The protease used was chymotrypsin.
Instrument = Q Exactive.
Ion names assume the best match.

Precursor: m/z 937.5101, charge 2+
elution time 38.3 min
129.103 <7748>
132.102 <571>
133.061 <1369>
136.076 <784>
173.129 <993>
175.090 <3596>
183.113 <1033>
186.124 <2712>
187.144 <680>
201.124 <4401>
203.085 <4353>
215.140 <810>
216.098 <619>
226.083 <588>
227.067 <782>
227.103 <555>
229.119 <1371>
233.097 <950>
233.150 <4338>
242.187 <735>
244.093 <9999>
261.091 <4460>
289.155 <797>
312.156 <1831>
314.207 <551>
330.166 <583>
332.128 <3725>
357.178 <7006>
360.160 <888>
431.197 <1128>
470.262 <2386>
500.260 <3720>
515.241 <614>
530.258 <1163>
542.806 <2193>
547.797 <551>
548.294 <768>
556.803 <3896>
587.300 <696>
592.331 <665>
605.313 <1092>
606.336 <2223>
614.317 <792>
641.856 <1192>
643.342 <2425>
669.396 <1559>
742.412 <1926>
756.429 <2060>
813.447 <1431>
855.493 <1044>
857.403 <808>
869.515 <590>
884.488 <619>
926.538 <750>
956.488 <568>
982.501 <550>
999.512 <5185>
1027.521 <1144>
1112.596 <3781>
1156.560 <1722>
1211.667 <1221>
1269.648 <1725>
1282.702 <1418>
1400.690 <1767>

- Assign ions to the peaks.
  132.102 [y1], 233.150 [y2], 244.093 [b2], 357.178 [b3], 470.262 [b4], 669.396 [b6], 756.429 [b7], 884.488 [b8], 999.512 [b9], 500.260 [b9²⁺], 1112.596 [b10], 556.803 [b10²⁺], 1211.667 [b11], 606.336 [b11²⁺], 1282.702 [b12], 641.856 [b12²⁺], 215.140 [y2-H2O], 314.207 [y3-H2O], 226.083 [b2-H2O], 227.067 [b2-NH3], 547.797 [b10-H2O²⁺], 548.294 [b10-NH3²⁺], 216.098 [a2], 173.129 [internal-VT-CO], 175.090 [internal-AM-CO], 183.113 [internal-VT-H2O], 201.124 [internal-VT], 203.085 [internal-AM], 229.119 [internal-DL], 233.097 [internal-ME-CO], 242.187 [internal-IK], 261.091 [internal-ME], 312.156 [internal-EVT-H2O], 330.166 [internal-EVT], 332.128 [internal-AME], 360.160 [internal-MEV], 431.197 [internal-VAME]

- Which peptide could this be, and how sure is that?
  DQIIKASQDLVAMEVTL [90%]

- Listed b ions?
  b2, b3, b4, b6, b7, b8, b9, b10, b11 and b12.

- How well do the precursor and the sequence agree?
  The error is +10.1 ppm relative to the theoretical m/z of 937.5006.

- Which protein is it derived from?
  Uncharacterized protein (NITMOv2_4476, A0A0K2GIT2), residues 141 to 157.

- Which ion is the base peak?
  The annotation at m/z 244.093 is b2, which stands for the first 2 residues (DQ), charge 1+.